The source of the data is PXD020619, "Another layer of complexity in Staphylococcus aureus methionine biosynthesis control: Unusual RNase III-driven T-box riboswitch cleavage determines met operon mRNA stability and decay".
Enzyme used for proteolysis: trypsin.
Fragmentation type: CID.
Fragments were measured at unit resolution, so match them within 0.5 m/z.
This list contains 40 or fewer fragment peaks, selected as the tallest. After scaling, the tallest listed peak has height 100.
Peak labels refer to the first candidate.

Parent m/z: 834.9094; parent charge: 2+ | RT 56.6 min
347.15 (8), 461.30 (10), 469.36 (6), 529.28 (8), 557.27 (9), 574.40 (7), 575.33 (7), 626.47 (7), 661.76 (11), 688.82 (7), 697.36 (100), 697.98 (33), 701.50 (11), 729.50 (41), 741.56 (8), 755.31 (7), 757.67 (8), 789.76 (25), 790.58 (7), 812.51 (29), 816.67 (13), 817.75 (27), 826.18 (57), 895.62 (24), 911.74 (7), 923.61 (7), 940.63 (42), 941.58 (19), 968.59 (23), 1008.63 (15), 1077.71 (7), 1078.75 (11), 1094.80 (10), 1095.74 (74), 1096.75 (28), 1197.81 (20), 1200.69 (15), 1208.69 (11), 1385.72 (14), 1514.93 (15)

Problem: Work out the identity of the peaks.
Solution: 347.15 is b3; 461.30 is b4; 469.36 is y4; 557.27 is b5-NH3; 574.40 is b5; 697.36 is y12++; 729.50 is y6; 755.31 is y13++; 826.18 is parent-H2O++; 895.62 is y7; 923.61 is b8-NH3; 940.63 is b8; 941.58 is b8 iso1; 1008.63 is y8; 1077.71 is y9-H2O; 1078.75 is y9-NH3; 1095.74 is y9; 1096.75 is y9 iso1; 1200.69 is b10; 1208.69 is y10; 1385.72 is b12; 1514.93 is b13

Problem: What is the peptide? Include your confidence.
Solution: C(cam)DANISLR(+10)PYGQEK(+8)
Est. probability: 99%

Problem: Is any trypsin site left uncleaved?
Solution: Zero missed sites.

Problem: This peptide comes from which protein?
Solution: Aspartyl/glutamyl-tRNA(Asn/Gln) amidotransferase subunit B (gatB, A6QIC7), residues 191 to 204.